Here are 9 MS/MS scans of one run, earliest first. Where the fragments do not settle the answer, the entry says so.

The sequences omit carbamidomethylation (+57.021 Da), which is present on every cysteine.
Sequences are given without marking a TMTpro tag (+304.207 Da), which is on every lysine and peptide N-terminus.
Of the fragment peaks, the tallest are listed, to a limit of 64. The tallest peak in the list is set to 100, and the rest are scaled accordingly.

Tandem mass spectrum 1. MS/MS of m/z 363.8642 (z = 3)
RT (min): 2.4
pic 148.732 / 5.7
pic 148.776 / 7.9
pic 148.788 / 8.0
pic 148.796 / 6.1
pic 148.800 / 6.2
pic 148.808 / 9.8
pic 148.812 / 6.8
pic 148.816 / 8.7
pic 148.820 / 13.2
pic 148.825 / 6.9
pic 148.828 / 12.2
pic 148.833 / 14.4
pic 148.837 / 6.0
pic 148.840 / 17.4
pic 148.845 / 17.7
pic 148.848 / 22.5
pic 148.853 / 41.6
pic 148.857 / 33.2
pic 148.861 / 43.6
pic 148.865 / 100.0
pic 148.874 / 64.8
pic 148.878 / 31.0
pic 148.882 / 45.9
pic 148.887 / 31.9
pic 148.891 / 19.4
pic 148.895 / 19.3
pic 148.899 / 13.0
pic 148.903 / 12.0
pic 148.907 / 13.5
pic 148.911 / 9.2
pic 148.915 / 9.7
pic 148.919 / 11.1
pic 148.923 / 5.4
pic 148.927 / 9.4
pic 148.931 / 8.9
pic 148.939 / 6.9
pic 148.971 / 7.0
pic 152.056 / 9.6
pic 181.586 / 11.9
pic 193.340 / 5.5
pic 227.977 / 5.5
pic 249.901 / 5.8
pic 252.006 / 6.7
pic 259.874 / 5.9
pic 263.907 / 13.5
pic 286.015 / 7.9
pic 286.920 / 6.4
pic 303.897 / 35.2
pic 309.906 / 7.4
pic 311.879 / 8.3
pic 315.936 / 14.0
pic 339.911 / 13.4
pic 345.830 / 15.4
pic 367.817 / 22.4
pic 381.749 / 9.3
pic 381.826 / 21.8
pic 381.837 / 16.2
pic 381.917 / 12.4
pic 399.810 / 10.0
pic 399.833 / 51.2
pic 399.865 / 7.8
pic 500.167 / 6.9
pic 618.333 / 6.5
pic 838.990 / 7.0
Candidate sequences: unidentified

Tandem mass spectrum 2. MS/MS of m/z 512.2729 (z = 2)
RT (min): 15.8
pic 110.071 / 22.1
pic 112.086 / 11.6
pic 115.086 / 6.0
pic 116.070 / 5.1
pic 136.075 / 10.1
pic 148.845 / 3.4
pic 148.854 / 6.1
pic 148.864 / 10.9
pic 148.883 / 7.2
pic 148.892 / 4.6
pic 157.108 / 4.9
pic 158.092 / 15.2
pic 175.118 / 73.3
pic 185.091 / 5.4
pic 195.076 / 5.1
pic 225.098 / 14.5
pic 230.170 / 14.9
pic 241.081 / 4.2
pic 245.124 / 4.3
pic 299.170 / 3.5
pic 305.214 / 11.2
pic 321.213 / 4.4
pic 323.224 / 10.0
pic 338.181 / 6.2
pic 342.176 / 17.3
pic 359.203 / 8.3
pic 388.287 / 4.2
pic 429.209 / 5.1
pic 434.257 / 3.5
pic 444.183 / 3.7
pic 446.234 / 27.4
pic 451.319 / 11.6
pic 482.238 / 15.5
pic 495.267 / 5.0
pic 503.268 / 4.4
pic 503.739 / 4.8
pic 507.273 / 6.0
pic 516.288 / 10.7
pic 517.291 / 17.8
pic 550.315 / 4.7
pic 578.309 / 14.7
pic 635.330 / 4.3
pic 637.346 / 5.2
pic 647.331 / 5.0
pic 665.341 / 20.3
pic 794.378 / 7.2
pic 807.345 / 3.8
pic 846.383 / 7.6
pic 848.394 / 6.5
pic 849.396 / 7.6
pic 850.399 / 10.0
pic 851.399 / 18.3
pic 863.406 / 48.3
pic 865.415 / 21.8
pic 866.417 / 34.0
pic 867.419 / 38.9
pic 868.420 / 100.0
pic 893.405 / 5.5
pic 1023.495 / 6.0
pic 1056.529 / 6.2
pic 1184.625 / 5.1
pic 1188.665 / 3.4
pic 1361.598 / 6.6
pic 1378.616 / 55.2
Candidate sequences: unassigned

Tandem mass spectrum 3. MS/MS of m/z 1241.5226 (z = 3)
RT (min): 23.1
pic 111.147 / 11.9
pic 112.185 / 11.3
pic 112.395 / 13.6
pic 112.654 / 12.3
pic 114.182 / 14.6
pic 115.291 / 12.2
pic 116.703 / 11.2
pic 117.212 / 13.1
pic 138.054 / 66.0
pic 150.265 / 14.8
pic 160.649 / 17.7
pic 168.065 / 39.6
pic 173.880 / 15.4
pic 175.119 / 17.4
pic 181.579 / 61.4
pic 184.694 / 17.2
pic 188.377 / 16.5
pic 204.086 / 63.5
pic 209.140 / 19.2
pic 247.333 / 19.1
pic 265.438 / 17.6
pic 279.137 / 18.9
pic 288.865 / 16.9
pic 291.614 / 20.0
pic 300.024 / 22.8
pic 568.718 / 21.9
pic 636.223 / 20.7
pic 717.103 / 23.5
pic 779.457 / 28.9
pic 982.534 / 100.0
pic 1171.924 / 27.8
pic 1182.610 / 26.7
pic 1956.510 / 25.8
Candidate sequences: no peptide assigned

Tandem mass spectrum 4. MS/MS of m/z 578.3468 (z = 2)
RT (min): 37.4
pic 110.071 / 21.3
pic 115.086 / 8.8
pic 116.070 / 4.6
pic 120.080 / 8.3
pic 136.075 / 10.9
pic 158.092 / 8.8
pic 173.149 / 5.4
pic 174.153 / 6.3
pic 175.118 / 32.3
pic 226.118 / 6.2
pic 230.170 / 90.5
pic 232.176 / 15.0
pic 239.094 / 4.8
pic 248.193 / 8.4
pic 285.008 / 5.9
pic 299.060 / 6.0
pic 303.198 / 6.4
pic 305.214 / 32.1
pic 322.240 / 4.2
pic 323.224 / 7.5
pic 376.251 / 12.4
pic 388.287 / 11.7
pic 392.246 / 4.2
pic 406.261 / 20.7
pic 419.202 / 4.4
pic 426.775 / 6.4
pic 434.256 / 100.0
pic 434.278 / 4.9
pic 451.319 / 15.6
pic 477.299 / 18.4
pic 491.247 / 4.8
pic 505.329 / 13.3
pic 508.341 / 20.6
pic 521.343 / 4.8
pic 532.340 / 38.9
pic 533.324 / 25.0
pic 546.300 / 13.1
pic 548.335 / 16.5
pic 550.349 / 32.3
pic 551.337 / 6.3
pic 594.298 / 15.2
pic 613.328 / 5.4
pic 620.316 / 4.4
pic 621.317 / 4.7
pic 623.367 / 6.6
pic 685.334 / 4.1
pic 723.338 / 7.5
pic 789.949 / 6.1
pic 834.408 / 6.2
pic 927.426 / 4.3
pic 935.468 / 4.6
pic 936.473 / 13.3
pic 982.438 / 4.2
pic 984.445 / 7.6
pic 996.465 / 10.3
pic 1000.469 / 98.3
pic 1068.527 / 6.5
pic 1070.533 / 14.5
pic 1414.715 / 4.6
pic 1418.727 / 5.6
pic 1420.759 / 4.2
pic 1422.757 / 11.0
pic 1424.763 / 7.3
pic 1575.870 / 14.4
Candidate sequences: no reliable match

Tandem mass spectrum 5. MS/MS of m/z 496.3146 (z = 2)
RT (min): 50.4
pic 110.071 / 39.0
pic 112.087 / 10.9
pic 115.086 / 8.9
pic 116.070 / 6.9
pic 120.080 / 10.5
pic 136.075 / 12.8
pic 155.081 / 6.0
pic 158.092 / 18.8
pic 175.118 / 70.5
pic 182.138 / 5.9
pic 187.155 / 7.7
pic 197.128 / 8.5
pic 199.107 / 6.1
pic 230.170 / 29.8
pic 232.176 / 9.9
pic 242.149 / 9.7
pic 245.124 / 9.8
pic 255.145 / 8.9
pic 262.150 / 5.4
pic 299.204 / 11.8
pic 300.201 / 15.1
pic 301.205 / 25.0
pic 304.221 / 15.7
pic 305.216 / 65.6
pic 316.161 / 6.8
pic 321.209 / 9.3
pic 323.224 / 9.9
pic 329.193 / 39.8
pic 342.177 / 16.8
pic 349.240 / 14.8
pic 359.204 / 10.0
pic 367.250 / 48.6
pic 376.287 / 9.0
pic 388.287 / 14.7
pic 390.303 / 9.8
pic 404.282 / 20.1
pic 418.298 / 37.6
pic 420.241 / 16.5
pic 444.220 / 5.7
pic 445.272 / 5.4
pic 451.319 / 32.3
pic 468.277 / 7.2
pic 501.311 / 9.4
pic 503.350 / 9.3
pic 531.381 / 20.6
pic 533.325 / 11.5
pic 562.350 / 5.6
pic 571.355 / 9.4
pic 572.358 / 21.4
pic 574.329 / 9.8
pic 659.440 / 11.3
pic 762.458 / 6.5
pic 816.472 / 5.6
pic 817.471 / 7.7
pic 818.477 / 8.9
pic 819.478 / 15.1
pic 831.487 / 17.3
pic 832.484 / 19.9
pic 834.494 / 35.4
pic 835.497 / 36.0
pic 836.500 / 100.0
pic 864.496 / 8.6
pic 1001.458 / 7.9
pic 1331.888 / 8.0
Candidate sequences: not identified

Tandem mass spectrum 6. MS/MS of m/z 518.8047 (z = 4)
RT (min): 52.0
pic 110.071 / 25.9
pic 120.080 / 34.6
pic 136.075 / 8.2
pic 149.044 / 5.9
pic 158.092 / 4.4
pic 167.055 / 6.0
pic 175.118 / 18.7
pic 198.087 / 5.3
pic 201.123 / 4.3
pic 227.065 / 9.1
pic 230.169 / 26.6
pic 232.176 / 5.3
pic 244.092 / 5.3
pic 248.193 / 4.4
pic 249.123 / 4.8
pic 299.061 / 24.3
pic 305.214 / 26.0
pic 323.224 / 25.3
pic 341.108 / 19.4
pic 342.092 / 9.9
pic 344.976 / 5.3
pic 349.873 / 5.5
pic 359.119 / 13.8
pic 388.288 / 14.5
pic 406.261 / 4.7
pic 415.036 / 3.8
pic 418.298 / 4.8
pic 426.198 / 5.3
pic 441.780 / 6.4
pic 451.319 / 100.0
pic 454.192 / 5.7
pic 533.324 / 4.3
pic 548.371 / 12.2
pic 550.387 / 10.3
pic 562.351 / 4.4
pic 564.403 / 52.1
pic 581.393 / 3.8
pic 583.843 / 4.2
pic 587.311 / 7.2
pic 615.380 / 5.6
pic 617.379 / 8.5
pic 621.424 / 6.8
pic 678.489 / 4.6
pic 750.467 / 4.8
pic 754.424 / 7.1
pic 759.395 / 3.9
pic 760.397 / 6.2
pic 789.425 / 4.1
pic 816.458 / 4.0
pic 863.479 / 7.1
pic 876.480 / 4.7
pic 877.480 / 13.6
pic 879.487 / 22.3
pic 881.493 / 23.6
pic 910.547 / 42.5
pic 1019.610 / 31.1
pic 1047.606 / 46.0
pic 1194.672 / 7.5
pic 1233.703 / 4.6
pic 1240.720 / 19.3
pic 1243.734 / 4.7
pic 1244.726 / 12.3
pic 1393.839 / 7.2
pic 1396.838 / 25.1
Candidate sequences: no reliable match

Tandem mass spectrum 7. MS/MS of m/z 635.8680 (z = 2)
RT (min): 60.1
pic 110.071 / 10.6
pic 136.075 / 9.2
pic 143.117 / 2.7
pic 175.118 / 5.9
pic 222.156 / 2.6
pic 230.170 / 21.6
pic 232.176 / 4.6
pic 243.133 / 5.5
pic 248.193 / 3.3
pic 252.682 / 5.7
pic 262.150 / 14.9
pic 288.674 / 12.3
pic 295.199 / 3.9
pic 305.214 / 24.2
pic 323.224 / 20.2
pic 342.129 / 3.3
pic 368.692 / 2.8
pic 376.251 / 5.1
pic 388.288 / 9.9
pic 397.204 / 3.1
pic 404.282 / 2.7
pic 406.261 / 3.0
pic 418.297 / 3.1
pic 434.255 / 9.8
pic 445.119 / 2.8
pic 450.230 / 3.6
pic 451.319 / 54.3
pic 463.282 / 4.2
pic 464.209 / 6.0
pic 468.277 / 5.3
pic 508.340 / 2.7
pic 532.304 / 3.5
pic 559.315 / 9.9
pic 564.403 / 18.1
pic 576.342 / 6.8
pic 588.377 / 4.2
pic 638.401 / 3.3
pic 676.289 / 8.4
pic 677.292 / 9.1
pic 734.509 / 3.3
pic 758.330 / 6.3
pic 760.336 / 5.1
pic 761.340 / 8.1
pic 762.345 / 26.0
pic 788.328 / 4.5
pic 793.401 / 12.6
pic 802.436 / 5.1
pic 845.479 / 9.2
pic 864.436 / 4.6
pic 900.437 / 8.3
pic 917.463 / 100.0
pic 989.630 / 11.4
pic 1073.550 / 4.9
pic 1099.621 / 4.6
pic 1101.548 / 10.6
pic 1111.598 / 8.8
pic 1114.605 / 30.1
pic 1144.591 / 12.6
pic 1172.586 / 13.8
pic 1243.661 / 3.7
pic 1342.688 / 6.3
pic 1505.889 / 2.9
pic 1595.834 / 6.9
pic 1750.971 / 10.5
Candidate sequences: none found

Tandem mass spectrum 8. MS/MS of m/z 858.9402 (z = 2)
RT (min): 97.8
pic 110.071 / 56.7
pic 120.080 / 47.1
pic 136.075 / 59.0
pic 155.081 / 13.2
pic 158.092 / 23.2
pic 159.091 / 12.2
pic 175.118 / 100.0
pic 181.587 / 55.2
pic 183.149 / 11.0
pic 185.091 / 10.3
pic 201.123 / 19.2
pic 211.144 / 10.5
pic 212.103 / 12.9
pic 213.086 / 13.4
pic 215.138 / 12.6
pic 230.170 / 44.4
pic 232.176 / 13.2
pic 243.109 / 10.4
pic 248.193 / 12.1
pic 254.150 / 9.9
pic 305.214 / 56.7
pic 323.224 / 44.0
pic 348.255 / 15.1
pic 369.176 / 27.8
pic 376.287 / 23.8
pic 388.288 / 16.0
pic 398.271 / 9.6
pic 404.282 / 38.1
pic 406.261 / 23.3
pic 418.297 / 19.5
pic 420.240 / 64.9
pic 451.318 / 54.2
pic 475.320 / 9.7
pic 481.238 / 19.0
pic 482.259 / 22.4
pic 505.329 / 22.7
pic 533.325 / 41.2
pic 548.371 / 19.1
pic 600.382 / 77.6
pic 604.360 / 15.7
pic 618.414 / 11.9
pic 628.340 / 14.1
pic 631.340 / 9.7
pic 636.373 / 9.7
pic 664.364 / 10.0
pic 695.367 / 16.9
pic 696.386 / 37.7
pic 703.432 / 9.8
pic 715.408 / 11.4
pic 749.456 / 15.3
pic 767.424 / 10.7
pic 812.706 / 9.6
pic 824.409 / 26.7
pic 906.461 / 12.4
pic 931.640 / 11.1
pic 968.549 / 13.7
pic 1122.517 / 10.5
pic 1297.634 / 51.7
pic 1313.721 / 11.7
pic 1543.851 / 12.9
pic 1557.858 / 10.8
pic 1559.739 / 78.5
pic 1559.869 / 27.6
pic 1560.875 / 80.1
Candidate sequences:
#1 DLMNQLCTYVR | 65%
Peak annotations:
* 136.08 = imm. Y
* 158.09 = y1-17
* 175.12 = y1
* 305.21 = cleaved tag
* 420.24 = b1
* 505.33 = a2
* 533.33 = b2
* 636.37 = a3
* 664.36 = b3
* 906.46 = b5
* 1297.63 = y10

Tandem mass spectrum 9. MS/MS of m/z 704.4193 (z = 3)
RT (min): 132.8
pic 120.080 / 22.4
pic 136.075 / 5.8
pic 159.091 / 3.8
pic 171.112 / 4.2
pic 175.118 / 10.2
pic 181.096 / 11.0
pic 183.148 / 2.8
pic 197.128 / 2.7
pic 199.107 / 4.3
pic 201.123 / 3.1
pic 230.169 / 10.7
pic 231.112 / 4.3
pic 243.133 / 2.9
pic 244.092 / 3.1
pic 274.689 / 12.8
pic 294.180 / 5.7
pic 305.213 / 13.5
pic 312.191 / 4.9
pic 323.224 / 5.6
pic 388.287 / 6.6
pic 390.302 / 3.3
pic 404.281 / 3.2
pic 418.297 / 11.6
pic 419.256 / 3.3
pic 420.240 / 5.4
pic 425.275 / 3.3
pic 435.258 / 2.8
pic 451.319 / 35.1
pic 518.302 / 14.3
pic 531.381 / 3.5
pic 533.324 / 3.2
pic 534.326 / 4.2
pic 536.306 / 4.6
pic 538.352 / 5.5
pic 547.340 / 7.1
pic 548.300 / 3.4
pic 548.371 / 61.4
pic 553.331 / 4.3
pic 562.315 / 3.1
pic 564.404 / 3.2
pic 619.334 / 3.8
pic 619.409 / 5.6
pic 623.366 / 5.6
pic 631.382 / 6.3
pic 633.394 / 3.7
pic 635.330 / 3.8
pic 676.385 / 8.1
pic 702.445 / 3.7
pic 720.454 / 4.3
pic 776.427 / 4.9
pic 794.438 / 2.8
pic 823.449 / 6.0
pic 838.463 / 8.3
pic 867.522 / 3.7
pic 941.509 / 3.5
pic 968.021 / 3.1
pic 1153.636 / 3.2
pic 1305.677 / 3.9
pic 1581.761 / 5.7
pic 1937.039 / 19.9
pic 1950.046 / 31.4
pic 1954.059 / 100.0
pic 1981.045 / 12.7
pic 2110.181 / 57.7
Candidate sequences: unassigned

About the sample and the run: The sample was obtained from Mus musculus. Experimental condition: material: chondrocytes; extract: total protein (unenriched); fraction: 11. Protease used: trypsin. The mass spectrometer used for acquisition was Orbitrap Fusion Lumos.